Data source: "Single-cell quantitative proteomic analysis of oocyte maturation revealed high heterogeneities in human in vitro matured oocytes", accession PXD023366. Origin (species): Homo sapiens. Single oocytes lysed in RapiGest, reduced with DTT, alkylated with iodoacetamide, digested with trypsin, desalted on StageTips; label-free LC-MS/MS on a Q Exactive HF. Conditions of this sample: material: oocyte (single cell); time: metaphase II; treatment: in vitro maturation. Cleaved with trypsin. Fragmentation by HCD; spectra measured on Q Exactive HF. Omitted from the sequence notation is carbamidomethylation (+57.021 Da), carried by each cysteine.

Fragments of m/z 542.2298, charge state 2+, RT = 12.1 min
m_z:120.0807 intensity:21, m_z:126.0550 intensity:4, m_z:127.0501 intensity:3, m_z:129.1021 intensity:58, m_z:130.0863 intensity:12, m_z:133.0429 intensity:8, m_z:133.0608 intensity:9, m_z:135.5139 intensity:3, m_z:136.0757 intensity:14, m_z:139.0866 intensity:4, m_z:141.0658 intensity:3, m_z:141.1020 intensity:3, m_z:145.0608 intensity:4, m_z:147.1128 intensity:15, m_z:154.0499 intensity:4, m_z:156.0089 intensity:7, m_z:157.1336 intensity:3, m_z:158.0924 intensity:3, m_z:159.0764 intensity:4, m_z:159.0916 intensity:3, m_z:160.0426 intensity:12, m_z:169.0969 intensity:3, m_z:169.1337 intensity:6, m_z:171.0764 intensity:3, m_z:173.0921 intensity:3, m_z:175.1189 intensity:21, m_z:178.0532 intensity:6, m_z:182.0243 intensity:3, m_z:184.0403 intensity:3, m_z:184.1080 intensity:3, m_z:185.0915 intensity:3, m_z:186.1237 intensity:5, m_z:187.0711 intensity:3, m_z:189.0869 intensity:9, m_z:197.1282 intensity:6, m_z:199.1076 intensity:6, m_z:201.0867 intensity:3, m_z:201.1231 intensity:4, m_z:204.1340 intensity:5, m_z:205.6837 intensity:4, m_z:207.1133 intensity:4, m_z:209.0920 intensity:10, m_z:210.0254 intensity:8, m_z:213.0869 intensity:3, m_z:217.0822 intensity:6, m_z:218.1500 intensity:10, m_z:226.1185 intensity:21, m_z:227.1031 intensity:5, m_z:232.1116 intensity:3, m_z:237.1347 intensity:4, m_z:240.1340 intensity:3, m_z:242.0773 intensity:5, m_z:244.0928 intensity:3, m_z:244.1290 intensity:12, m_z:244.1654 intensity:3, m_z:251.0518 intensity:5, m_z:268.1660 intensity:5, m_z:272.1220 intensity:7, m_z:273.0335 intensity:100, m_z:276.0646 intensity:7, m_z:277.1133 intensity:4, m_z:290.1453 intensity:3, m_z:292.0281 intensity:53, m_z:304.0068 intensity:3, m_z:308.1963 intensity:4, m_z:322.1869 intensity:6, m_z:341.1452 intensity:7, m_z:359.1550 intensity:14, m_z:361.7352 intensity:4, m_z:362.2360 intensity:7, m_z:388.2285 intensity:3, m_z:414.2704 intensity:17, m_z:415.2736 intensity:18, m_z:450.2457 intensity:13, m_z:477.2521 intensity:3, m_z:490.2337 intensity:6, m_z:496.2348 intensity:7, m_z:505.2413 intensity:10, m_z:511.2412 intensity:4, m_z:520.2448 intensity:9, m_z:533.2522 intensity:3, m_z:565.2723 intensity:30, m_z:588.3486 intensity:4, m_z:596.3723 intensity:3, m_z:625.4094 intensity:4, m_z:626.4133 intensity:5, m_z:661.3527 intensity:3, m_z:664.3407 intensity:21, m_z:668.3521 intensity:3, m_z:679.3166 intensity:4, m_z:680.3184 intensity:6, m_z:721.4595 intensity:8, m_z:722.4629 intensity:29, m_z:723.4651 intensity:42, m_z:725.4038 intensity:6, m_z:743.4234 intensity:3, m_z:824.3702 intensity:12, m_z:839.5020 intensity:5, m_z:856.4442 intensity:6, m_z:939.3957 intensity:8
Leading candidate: GSDCVDQFR, 0.99
PTMs: only the fixed ones | Explained intensity: 17% | Order not fixed by the main ion series: G1-S2
Labelled peaks: imm F = 120.0807; b2-H2O = 127.0501; imm C(cam) = 133.0429; b2 = 145.0608; y1-NH3 = 158.0924; y1 = 175.1189; b3-H2O = 242.0773; y2 = 322.1869; y3 = 450.2457; y4 = 565.2723; y5 = 664.3407; y6 = 824.3702; y7 = 939.3957